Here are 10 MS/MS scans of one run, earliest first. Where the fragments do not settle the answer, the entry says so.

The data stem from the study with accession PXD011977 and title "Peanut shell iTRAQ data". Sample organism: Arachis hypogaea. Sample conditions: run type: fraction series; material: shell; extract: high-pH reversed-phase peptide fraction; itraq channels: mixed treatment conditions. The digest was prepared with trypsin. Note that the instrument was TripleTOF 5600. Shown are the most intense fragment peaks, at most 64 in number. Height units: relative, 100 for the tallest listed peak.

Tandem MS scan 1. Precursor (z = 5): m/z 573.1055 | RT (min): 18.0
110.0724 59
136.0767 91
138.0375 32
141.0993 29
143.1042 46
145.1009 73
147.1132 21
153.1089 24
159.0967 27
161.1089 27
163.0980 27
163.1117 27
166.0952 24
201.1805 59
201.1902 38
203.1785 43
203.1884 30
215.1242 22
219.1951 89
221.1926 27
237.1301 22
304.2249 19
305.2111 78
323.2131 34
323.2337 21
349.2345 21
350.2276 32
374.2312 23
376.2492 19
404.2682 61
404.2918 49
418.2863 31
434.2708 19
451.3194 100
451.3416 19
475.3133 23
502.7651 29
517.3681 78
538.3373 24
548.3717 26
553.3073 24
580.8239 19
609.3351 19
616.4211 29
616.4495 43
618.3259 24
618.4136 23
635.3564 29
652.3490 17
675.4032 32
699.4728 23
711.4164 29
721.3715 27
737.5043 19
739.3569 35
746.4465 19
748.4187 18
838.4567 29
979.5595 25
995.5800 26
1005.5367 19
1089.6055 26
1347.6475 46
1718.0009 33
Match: [iTRAQ8plex]-RVDEAELDDEVQDQPLRPK[iTRAQ8plex] isolated at M+1, probability 0.35
Peak identities: {"cleaved tag": 305.2111, "y1": 451.3194, "b6++": 502.7651, "y2": 548.3717, "b3": 675.4032, "y10-H2O++": 748.4187, "b9": 1347.6475}

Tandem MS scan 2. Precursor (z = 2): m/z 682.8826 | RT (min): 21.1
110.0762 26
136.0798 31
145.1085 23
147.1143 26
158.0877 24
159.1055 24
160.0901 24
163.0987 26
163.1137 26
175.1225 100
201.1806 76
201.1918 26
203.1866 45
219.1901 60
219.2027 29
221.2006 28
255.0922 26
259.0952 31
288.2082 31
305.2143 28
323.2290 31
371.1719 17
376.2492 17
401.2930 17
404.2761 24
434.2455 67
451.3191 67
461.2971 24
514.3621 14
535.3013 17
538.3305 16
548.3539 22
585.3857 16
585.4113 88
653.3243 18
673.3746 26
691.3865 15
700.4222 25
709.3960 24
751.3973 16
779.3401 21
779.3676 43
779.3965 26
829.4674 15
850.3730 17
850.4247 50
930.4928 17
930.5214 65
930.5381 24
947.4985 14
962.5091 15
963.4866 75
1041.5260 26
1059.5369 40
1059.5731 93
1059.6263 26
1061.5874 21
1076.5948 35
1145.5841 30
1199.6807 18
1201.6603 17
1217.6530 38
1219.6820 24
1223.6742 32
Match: [iTRAQ8plex]-ETEDALLLR isolated at M+1, probability 0.99
Residues the ladder does not order: L8-R9
Peak identities: {"y2": 288.2082, "cleaved tag": 305.2143, "y3": 401.2930, "y4": 514.3621, "b2": 535.3013, "y5": 585.4113, "prec-H2O++": 673.3746, "y6": 700.4222, "b4": 779.3676, "y7": 829.4674, "b5": 850.4247, "y8": 930.5214, "b6": 963.4866, "b7": 1076.5948}

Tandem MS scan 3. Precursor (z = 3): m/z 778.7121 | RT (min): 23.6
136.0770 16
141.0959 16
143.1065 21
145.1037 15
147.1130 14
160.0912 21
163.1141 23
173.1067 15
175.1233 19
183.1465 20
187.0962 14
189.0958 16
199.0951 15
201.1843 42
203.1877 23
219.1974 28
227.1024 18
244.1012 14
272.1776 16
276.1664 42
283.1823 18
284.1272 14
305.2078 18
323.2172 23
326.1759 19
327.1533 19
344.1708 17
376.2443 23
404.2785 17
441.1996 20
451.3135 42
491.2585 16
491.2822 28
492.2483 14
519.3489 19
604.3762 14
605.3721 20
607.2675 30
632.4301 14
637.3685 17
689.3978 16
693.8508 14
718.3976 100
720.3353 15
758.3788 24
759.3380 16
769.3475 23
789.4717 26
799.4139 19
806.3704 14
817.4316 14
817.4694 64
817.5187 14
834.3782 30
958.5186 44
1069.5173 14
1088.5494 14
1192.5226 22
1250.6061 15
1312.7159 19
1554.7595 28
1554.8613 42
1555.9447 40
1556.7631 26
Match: [iTRAQ8plex]-ADLNVPLDDNQN[Deamidated]ITDDTR, probability 0.25; else [iTRAQ8plex]-ADLNVPLDDN[Deamidated]QNITDDTR, probability 0.20; else [iTRAQ8plex]-ADLNVPLDDNQ[Deamidated]NITDDTR, probability 0.10
These differ only in where the modification sits.
Peak identities, taking the likeliest candidate: {"y3-H2O++": 187.0962, "y2": 276.1664, "b1": 376.2443, "internal PLDD": 441.1996, "b2": 491.2822, "y5": 607.2675, "b4": 718.3976, "y13++": 759.3380, "a5": 789.4717, "b5": 817.4694, "y10": 1192.5226}

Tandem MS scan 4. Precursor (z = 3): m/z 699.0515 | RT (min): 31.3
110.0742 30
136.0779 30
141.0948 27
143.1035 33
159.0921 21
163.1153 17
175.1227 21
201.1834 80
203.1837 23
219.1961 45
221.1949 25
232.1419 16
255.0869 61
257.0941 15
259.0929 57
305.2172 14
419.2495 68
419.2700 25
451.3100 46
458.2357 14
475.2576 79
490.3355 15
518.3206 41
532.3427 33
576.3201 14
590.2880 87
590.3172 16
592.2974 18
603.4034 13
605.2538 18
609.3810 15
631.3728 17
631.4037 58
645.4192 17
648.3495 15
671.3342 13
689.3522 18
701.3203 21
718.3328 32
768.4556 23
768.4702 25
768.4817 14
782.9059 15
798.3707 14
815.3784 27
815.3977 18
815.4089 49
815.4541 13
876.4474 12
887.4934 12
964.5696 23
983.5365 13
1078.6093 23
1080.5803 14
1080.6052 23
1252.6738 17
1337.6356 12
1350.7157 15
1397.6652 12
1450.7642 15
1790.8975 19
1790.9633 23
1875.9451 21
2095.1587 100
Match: [iTRAQ8plex]-NLILQGDATFSASK[iTRAQ8plex], carrying a sodium ion in place of a proton (+21.982 Da) at an undetermined site, probability 0.40
Peak identities: {"b1": 419.2495, "y1": 451.3100, "b2": 532.3427, "y3": 609.3810, "b3": 645.4192, "b7": 1080.6052, "b9": 1252.6738, "y10": 1337.6356, "y11": 1450.7642, "prec": 2095.1587}

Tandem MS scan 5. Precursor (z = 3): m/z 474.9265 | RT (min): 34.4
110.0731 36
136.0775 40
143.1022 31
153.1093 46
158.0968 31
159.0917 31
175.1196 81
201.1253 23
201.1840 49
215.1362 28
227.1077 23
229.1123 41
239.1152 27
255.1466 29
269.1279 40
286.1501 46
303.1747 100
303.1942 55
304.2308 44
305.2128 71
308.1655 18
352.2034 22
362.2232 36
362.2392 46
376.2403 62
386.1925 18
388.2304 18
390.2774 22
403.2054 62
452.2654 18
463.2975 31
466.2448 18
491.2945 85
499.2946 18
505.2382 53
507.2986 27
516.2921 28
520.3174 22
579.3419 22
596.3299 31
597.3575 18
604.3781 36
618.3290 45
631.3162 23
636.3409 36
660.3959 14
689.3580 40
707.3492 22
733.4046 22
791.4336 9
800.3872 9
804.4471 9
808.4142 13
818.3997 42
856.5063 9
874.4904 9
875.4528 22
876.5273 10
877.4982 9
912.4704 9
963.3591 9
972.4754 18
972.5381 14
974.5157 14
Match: [iTRAQ8plex]-WIEALSDQR isolated at M+1, probability 0.99
Residues the ladder does not order: S6-D7
Peak identities: {"W immonium": 159.0917, "y1": 175.1196, "y2-NH3": 286.1501, "y2": 303.1747, "cleaved tag": 305.2128, "a1": 463.2975, "y8++": 466.2448, "b1": 491.2945, "y4": 505.2382, "b2": 604.3781, "y5": 618.3290, "y6": 689.3580, "b3": 733.4046, "y7-H2O": 800.3872, "b4": 804.4471, "y7": 818.3997}

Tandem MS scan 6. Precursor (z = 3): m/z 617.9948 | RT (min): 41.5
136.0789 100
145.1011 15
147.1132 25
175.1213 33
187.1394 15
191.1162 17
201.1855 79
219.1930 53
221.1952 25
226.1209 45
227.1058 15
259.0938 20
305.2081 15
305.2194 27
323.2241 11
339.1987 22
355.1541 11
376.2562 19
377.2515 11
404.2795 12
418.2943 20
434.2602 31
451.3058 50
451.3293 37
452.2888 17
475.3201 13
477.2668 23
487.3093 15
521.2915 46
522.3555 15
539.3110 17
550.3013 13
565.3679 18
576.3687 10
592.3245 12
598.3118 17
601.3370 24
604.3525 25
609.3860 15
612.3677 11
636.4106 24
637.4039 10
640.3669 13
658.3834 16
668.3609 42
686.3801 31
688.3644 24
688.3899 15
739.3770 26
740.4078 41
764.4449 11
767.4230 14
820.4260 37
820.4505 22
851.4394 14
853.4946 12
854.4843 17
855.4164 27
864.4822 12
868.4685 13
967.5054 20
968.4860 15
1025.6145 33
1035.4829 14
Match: [iTRAQ8plex]-FSFLSNYSNAIQR isolated at M+1, probability 0.98
Residues the ladder does not order: L4-N6, N9-Q12
Peak identities: {"y1": 175.1213, "b1": 452.2888, "b2": 539.3110, "y5": 601.3370, "a3": 658.3834, "b3-H2O": 668.3609, "b3": 686.3801, "y6": 688.3644, "y7": 851.4394, "y9-NH3": 1035.4829}

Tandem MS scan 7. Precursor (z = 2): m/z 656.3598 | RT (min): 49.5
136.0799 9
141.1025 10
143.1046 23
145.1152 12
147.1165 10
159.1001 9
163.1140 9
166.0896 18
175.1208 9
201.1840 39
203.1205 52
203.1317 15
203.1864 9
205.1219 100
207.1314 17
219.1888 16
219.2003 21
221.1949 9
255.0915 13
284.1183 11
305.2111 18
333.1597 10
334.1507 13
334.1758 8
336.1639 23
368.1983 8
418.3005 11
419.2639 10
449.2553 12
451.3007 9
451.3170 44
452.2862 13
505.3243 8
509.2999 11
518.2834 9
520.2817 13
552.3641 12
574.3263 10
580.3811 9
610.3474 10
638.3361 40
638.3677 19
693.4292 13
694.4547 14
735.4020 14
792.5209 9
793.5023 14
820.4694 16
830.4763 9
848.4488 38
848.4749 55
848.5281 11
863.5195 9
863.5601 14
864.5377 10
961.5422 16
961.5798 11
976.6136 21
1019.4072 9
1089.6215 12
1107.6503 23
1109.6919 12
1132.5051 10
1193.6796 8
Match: [iTRAQ8plex]-FGEPLIQGF, probability 0.99
Residues the ladder does not order: G8-F9
Peak identities: {"cleaved tag": 305.2111, "b1": 452.2862, "b2": 509.2999, "a3": 610.3474, "b3": 638.3361, "b4": 735.4020, "b5-H2O": 830.4763, "b5": 848.4749, "b6": 961.5798, "b7": 1089.6215}

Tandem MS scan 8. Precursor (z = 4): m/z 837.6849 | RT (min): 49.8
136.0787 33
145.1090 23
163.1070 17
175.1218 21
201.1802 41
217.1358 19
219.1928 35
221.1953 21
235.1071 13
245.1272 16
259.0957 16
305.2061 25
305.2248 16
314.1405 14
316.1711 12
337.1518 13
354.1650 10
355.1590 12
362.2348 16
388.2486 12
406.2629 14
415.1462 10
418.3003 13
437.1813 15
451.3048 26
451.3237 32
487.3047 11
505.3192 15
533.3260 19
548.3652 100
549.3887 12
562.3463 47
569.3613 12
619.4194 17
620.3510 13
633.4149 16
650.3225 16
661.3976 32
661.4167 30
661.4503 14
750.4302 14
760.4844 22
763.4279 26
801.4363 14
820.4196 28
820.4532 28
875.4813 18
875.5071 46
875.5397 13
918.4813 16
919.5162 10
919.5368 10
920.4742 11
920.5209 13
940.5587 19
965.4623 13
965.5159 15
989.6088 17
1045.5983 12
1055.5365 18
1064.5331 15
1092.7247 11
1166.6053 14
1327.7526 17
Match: [iTRAQ8plex]-TVGVVDLGGGSVQMAYAISETDAAMAPK[iTRAQ8plex] isolated at M+1, probability 0.70; else [iTRAQ8plex]-TVGVVDLGGGSVQ[Deamidated]MAYAISETDAAMAPK[iTRAQ8plex], probability 0.20
Deamidation and a 13C precursor both add about 1 Da.
Peak identities, taking the likeliest candidate: {"b1": 406.2629, "internal MAYA": 437.1813, "y1": 451.3237, "b2": 505.3192, "y2": 548.3652, "b3": 562.3463, "y3": 619.4194, "b4": 661.4167, "b5": 760.4844, "b6": 875.5071, "b12-H2O": 1327.7526}

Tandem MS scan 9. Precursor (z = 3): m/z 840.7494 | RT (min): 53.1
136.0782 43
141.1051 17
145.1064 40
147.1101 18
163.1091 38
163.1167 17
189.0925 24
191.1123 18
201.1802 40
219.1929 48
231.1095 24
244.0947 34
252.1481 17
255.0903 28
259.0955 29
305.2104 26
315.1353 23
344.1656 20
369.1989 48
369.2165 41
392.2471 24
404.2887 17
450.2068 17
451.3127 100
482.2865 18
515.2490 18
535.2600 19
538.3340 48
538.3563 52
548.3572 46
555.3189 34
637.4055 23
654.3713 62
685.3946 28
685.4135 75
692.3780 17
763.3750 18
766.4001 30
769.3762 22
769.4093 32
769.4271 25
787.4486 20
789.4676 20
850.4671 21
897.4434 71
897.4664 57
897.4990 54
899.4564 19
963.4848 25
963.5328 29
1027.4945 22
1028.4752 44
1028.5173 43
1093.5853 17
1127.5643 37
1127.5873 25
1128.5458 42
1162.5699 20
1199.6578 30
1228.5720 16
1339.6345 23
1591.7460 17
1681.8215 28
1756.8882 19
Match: [iTRAQ8plex]-SYVDQMVTEAQDYFSK[iTRAQ8plex] isolated at M+1, probability 0.98
Residues the ladder does not order: T8-Q11, D12-Y13
Peak identities: {"Y immonium": 136.0782, "b1": 392.2471, "y1": 451.3127, "y2": 538.3563, "b2": 555.3189, "b3": 654.3713, "y3": 685.4135, "b4": 769.4093, "b5": 897.4664, "y5": 963.5328, "b6": 1028.5173, "b7": 1127.5643, "b9-H2O": 1339.6345}

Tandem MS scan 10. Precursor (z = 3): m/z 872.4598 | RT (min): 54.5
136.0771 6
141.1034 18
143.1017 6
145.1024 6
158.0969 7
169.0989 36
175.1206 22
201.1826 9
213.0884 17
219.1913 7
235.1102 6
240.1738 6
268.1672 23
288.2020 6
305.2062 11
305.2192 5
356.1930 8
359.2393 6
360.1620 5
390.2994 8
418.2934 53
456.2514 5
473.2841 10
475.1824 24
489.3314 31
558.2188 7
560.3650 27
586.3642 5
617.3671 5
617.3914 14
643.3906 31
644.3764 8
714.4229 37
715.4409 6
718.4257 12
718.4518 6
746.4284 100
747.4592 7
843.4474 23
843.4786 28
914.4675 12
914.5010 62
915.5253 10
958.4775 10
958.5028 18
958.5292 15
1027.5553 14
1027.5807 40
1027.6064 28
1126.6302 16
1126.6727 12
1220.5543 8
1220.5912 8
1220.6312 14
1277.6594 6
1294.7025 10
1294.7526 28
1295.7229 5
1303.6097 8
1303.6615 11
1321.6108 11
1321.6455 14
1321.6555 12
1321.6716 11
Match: [iTRAQ8plex]-LAAGEPDFDTPAPIAEAGINAIR isolated at M+2, probability 0.99
Residues the ladder does not order: F8-D9, P11-P13, A15-E16
Peak identities: {"y1": 175.1206, "y2": 288.2020, "internal AGIN": 356.1930, "y3": 359.2393, "a1": 390.2994, "b1": 418.2934, "y4-NH3": 456.2514, "y4": 473.2841, "internal PDFD": 475.1824, "b2": 489.3314, "b3": 560.3650, "y5": 586.3642, "b4": 617.3914, "y6": 643.3906, "y7": 714.4229, "b5": 746.4284, "b6": 843.4786, "y9": 914.5010, "b7": 958.5028, "y10": 1027.5807, "b9": 1220.5912, "b10-H2O": 1303.6615, "b10": 1321.6555}